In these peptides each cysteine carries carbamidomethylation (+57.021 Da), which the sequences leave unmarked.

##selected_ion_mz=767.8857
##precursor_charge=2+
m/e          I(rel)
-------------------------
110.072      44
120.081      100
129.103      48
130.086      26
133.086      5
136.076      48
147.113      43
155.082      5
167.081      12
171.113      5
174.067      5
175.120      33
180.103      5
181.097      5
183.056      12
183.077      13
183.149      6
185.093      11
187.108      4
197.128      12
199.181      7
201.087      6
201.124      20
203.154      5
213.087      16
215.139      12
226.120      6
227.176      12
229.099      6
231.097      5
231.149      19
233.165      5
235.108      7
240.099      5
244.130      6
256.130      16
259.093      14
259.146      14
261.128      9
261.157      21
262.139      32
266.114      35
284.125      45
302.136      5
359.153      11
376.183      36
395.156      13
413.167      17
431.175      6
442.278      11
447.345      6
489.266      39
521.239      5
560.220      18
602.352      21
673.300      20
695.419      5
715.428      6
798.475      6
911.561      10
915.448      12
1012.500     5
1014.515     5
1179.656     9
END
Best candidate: [+42.0106]-GTTEELM[+15.9949]LLLNDK (99%)
Theoretical neutral mass: 1533.7596 Da
Precursor mass error: -1.8 ppm
Explained intensity: 40%
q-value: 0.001
Precursor neutral mass: 1533.757 Da
Residues the ladder does not order: G1-T2
Explained peaks:
y1-H2O: 129.103
y1-NH3: 130.086
y1: 147.113
b2-H2O: 183.077
b2: 201.087
y2-H2O: 244.130
y2: 262.139
b3-H2O: 284.125
b3: 302.136
y3-NH3: 359.153
y3: 376.183
b4-H2O: 413.167
b4: 431.175
y4: 489.266
b5: 560.220
y5: 602.352
b6: 673.300
y6: 715.428
y7-CH4SO: 798.475
y8-CH4SO: 911.561

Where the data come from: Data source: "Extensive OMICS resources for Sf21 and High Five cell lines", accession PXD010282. The study covers Spodoptera frugiperda and Trichoplusia ni. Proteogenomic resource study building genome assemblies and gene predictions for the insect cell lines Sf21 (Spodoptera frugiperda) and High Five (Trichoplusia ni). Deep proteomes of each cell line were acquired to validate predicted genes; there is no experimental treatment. Sample details: strain: Sf21; material: cells; extract: tryptic peptides, high pH reversed-phase prefractionated; method: MaxQuant Andromeda peak list, HCD FTMS. Digestion protease: trypsin. The software merged each recognised isotope cluster into one peak at charge 1.